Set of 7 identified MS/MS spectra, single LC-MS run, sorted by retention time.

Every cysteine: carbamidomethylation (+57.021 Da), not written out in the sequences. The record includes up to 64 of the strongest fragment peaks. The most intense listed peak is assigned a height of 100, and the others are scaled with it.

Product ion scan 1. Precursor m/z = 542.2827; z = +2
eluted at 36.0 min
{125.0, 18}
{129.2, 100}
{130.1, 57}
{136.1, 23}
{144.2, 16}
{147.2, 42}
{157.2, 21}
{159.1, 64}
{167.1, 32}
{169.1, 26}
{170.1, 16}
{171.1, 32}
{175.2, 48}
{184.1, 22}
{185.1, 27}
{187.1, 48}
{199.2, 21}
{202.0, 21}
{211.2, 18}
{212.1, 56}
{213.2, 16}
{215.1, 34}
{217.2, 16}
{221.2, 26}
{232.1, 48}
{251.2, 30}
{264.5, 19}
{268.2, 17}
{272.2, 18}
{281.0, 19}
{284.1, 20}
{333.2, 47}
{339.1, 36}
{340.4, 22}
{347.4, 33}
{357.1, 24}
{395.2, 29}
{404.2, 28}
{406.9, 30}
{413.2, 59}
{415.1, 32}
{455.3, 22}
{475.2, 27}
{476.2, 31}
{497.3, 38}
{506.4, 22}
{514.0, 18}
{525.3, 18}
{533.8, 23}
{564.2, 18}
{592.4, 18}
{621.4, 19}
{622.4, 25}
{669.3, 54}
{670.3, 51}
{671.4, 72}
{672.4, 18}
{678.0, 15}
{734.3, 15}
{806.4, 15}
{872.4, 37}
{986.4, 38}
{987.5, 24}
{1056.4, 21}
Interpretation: PNSNPVAAWK
P(correct): 0.99
Monoisotopic mass: 1082.5509 Da | Species: Mycolicibacterium smegmatis
Annotation:
| m/z | ion |
|---|---|
| 147.2 | y1+ |
| 159.1 | imm. W |
| 184.1 | a2+ |
| 212.1 | b2+ |
| 281.0 | b3-H2O+ |
| 333.2 | y2+ |
| 395.2 | b4-H2O+ |
| 404.2 | y3+ |
| 413.2 | b4+ |
| 475.2 | y4+ |
| 671.4 | y6+ |
| 672.4 | y6+ M+1 |
| 734.3 | b8-NH3+ |
| 872.4 | y8+ |
| 986.4 | y9+ |
| 987.5 | y9+ M+1 |

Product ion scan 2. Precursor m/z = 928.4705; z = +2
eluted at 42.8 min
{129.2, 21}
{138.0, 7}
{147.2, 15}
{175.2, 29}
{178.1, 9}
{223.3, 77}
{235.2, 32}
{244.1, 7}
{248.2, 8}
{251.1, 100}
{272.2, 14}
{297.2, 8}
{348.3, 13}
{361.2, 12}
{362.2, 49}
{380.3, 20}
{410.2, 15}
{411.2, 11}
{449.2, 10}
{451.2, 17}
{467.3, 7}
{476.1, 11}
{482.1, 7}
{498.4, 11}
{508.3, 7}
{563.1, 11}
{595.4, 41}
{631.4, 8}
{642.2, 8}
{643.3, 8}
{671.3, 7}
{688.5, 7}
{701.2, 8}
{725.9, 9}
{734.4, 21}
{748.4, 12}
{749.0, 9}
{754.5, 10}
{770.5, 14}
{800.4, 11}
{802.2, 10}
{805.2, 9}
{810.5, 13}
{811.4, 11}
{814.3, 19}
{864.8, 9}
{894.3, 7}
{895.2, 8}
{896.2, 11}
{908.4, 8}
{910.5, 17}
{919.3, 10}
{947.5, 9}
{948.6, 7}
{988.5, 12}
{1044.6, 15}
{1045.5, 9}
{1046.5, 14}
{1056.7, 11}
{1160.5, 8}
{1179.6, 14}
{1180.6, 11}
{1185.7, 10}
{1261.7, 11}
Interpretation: HLEAGYEFVNTPHITK
P(correct): 0.99
Monoisotopic mass: 1854.9264 Da | Species: Mycolicibacterium smegmatis
Annotation:
| m/z | ion |
|---|---|
| 129.2 | y1-H2O+ |
| 147.2 | y1+ |
| 223.3 | a2+ |
| 248.2 | y2+ |
| 251.1 | b2+ |
| 361.2 | y3+ |
| 362.2 | b3-H2O+ |
| 380.3 | b3+ |
| 451.2 | b4+ |
| 498.4 | y4+ |
| 508.3 | b5+ |
| 595.4 | y5+ |
| 631.4 | b11++ |
| 643.3 | a6+ |
| 671.3 | b6+ |
| 748.4 | b13++ |
| 800.4 | b7+ |
| 810.5 | y7+ |
| 947.5 | b8+ |
| 1046.5 | b9+ |
| 1056.7 | y9+ |
| 1160.5 | b10+ |
| 1185.7 | y10+ |
| 1261.7 | b11+ |

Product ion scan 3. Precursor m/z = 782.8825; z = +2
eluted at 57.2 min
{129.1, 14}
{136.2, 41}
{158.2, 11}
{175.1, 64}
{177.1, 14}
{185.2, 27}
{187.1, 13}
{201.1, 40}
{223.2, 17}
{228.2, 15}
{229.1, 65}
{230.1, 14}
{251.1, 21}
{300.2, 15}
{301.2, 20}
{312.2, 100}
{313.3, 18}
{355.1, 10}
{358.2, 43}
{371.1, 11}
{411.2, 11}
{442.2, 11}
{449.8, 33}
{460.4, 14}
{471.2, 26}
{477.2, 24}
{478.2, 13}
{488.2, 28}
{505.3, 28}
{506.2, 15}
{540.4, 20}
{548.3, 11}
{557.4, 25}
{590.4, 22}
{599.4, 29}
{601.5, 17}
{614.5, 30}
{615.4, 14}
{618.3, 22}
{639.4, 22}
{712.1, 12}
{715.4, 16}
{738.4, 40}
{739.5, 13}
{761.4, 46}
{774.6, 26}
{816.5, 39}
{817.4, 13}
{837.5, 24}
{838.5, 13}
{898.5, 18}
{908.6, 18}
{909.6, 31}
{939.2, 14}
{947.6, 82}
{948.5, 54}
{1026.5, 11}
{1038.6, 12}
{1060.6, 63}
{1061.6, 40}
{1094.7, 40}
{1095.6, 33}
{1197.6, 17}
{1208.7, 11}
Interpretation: GFYHLMTNLPSER
P(correct): 0.99
Monoisotopic mass: 1563.7504 Da | Species: Mycolicibacterium smegmatis
Annotation:
| m/z | ion |
|---|---|
| 136.2 | imm. Y |
| 158.2 | y1-NH3+ |
| 175.1 | y1+ |
| 177.1 | a2+ |
| 187.1 | b2-H2O+ |
| 358.2 | y6++ |
| 477.2 | a4+ |
| 488.2 | y4+ |
| 505.3 | b4+ |
| 590.4 | a5+ |
| 599.4 | y10++ |
| 601.5 | y5+ |
| 618.3 | b5+ |
| 715.4 | y6+ |
| 816.5 | y7+ |
| 817.4 | y7+ M+1 |
| 947.6 | y8+ |
| 948.5 | y8+ M+1 |
| 1060.6 | y9+ |
| 1061.6 | y9+ M+1 |
| 1197.6 | y10+ |

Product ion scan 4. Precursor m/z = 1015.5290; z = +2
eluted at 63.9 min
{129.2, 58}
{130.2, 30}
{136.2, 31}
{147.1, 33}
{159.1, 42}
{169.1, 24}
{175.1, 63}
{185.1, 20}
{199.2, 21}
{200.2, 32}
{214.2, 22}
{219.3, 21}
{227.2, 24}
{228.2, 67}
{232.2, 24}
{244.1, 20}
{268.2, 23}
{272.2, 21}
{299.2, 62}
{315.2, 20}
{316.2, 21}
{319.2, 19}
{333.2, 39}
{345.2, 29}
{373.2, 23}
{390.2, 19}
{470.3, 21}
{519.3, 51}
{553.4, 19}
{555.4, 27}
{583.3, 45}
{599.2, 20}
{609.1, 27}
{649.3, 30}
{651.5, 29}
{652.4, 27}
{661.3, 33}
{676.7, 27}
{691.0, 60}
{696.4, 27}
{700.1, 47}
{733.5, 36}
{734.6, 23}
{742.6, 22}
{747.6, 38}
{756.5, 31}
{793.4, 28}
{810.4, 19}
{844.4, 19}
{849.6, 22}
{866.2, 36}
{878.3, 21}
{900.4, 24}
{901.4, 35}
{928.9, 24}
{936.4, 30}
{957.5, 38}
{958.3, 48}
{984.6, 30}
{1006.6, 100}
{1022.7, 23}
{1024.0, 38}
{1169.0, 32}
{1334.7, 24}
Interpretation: NLAFHLGGHVNHTIWWK
P(correct): 0.99
Monoisotopic mass: 2029.0435 Da | Species: Mycolicibacterium smegmatis
Annotation:
| m/z | ion |
|---|---|
| 129.2 | y1-H2O+ |
| 147.1 | y1+ |
| 159.1 | imm. W |
| 200.2 | a2+ |
| 228.2 | b2+ |
| 299.2 | b3+ |
| 315.2 | y2-H2O+ |
| 316.2 | y2-NH3+ |
| 333.2 | y2+ |
| 519.3 | y3+ |
| 555.4 | a5+ |
| 583.3 | b5+ |
| 649.3 | b12++ |
| 696.4 | b6+ |
| 700.1 | b13++ |
| 733.5 | y5+ |
| 756.5 | b14++ |
| 793.4 | b8-NH3+ |
| 810.4 | b8+ |
| 849.6 | b15++ |
| 984.6 | y7+ |
| 1006.6 | prec-H2O++ |
| 1334.7 | y11+ |

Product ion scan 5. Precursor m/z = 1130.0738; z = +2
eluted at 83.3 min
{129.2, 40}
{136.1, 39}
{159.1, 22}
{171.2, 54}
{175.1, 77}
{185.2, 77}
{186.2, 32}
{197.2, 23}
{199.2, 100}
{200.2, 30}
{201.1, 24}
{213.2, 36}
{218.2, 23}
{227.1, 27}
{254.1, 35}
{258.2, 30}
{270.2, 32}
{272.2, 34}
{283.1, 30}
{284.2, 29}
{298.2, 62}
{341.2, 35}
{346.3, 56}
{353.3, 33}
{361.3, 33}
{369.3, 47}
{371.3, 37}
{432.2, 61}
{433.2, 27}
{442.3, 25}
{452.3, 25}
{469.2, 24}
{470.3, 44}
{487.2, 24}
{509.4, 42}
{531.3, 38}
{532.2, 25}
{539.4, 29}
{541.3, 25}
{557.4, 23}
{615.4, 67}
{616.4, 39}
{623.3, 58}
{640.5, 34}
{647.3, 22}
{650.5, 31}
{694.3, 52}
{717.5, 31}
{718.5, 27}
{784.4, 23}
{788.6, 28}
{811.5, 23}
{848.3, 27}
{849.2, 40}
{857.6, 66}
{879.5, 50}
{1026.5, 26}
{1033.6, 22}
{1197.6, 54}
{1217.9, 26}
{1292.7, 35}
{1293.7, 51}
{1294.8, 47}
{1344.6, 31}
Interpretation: VVVATSTSGLFGNFGQANYGAAK
P(correct): 0.99
Monoisotopic mass: 2258.1331 Da
Annotation:
| m/z | ion |
|---|---|
| 129.2 | y1-H2O+ |
| 136.1 | imm. Y |
| 171.2 | a2+ |
| 199.2 | b2+ |
| 218.2 | y2+ |
| 270.2 | a3+ |
| 298.2 | b3+ |
| 346.3 | y4+ |
| 369.3 | b4+ |
| 442.3 | a5+ |
| 452.3 | b5-H2O+ |
| 470.3 | b5+ |
| 509.4 | y5+ |
| 539.4 | b6-H2O+ |
| 557.4 | b6+ |
| 623.3 | y6+ |
| 640.5 | b7-H2O+ |
| 694.3 | y7+ |
| 717.5 | a8+ |
| 784.4 | b9-H2O+ |
| 879.5 | y9+ |
| 1026.5 | y10+ |
| 1197.6 | y12+ |
| 1344.6 | y13+ |

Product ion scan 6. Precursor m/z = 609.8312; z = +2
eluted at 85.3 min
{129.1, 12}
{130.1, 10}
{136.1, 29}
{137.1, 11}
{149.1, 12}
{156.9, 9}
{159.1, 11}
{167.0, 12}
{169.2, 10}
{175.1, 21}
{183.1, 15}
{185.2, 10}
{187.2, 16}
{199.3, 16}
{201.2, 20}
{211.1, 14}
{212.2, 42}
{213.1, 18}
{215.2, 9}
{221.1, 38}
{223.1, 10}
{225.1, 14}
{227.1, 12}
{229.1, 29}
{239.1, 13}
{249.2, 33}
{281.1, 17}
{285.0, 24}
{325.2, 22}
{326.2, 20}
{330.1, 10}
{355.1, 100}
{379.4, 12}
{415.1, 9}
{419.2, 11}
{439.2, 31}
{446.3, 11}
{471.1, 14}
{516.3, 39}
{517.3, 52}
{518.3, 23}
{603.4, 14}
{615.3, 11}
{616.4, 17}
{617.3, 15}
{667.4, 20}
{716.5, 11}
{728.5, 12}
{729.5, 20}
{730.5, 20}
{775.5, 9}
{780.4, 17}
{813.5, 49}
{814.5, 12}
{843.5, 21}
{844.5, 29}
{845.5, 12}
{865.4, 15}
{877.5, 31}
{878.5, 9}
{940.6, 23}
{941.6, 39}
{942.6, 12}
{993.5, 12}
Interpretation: LDLPLTM(ox)FPR
P(correct): 0.90
Monoisotopic mass: 1217.6478 Da | Species: Mycolicibacterium smegmatis
Annotation:
| m/z | ion |
|---|---|
| 175.1 | y1+ |
| 201.2 | a2+ |
| 211.1 | b2-H2O+ |
| 229.1 | b2+ |
| 419.2 | y3+ |
| 439.2 | b4+ |
| 667.4 | y5+ |
| 780.4 | y6+ |
| 877.5 | y7+ |
| 878.5 | y7+ M+1 |

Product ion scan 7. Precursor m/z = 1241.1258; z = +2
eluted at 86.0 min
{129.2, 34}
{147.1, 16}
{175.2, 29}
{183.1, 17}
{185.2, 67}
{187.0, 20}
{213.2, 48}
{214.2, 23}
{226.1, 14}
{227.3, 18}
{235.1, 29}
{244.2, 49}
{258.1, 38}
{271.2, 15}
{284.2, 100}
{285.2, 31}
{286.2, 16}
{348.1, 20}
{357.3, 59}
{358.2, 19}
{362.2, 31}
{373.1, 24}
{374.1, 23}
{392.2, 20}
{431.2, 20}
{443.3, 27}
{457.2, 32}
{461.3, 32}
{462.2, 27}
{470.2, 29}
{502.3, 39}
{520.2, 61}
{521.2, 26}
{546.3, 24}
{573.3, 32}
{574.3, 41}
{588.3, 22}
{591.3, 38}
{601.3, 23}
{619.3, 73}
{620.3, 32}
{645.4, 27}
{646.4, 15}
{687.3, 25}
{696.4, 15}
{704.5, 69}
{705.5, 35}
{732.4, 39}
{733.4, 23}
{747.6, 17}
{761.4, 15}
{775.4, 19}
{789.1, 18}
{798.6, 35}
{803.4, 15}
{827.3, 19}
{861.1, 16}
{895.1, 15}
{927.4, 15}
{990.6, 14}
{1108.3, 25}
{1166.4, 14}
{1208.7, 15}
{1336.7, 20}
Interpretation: AGEFDVIVAGGQESMSQAPHLLPK
P(correct): 0.98
Monoisotopic mass: 2480.2370 Da | Species: Mycolicibacterium smegmatis
Annotation:
| m/z | ion |
|---|---|
| 129.2 | b2+ |
| 147.1 | y1+ |
| 226.1 | y2-H2O+ |
| 244.2 | y2+ |
| 258.1 | b3+ |
| 357.3 | y3+ |
| 358.2 | y3+ M+1 |
| 470.2 | y4+ |
| 502.3 | b5-H2O+ |
| 520.2 | b5+ |
| 521.2 | b5+ M+1 |
| 591.3 | a6+ |
| 601.3 | b6-H2O+ |
| 619.3 | b6+ |
| 620.3 | b6+ M+1 |
| 704.5 | y6+ |
| 705.5 | y6+ M+1 |
| 732.4 | b7+ |
| 775.4 | y7+ |
| 803.4 | a8+ |
| 990.6 | y9+ |
| 1208.7 | y11+ |

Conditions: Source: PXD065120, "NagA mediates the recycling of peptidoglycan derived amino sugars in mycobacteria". Origin (species): Mycolicibacterium smegmatis. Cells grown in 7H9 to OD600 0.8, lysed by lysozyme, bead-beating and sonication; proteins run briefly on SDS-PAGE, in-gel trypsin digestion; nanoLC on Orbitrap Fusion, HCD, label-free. Sample details: material: whole cells; medium: Middlebrook 7H9; time: mid-exponential phase (OD600 0.8); genotype: wild type. Digestion was done with trypsin. Which instrument? Orbitrap Fusion. Low-resolution MS/MS; allow 0.5 m/z on fragment masses.